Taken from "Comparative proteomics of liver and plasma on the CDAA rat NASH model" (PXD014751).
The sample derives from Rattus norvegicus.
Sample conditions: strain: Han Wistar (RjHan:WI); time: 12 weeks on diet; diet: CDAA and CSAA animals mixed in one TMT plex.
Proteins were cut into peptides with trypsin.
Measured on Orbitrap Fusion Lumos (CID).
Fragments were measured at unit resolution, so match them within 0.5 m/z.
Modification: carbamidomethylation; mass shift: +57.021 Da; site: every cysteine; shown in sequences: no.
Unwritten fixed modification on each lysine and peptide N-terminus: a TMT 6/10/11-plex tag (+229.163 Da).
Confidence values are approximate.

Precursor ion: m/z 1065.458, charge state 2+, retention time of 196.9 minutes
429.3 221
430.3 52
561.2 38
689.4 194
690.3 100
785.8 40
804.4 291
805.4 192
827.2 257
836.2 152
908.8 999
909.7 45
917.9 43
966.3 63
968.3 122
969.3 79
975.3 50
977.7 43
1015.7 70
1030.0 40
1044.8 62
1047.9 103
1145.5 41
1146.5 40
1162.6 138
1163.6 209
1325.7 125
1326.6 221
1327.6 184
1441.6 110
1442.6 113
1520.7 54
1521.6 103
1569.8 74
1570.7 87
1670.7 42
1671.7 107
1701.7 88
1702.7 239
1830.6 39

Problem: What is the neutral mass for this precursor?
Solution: First m/z − 1.00728, then × 2: 2128.901 Da.

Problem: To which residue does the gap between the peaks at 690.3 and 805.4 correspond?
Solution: The observed gap, 115.1, agrees with the residue mass of aspartate (D), 115.0.

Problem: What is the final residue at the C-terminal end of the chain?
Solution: It is tyrosine (Y).

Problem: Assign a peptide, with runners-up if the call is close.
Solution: AQPYDPNFYDETYDY
ID confidence: 99%

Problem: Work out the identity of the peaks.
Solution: b2+ 429.3, b2+ M+1 430.3, y4+ 561.2, b4+ 689.4, y5+ 690.3, b5+ 804.4, y6+ 805.4, y7+ 968.3, y7+ M+1 969.3, b7+ 1015.7, b8-NH3+ 1145.5, b8+ 1162.6, b9+ 1325.7, y10+ 1326.6, y10+ M+1 1327.6, y11+ 1441.6, y11+ M+1 1442.6, b11+ 1569.8, b11+ M+1 1570.7, b12+ 1670.7, y13+ 1701.7

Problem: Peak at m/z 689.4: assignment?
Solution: You are looking at b4+ at m/z 689.4, which corresponds to the first 4 residues (AQPY), charge 1+.

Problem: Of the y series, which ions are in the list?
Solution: y4, y5, y6, y7, y10, y11 and y13.

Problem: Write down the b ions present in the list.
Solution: b2, b4, b5, b7, b8, b9, b11 and b12.

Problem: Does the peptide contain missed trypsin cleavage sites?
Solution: No, none.